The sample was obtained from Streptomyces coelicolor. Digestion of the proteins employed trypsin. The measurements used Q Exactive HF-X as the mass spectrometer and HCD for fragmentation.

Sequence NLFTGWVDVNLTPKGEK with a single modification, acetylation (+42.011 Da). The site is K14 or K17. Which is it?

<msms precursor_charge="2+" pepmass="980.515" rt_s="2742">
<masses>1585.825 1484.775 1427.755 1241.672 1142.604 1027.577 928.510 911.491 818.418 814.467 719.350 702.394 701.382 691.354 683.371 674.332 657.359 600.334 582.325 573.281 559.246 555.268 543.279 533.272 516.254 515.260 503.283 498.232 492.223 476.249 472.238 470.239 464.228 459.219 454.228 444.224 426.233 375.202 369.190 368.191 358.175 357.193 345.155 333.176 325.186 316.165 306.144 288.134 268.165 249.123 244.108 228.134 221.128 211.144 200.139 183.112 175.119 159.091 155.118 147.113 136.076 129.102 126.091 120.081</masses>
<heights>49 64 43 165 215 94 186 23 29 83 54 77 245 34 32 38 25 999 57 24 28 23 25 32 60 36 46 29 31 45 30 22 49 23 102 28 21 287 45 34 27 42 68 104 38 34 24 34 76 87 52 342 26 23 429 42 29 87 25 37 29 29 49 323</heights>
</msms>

The signal assigned to y1 at 147.113 and y3 at 333.176 is compatible with K14 and not with K17. NLFTGWVDVNLTPK(+42.01)GEK, with K14 as the site.

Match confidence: almost certain
Peak identities: imm(F) = 120.08, imm(K(ac)-NH3) = 126.09, y1-H2O = 129.10, y1 = 147.11, imm(W) = 159.09, a2 = 200.14, int FT-CO = 221.13, b2 = 228.13, int GW = 244.11, int FT = 249.12, int PK(+42.01) = 268.17, int FTG-H2O = 288.13, int FTG = 306.14, int PK(+42.01)G = 325.19, y3 = 333.18, int TGW = 345.16, b3-H2O = 357.19, b3-NH3 = 358.18, b3 = 375.20, int NLTP = 426.23, int TGWV = 444.22, int PK(+42.01)GE = 454.23, b4-NH3 = 459.22, b4 = 476.25, int FTGW = 492.22, y4 = 503.28, b5-H2O = 515.26, b5 = 533.27, y5-H2O = 582.33, y5 = 600.33, y6-H2O = 683.37, a6 = 691.35, y6 = 701.38, b6 = 719.35, y7 = 814.47, b7 = 818.42, y8-NH3 = 911.49, y8 = 928.51, y9 = 1027.58, y10 = 1142.60, y11 = 1241.67, y12 = 1427.76, y13 = 1484.78, y14 = 1585.83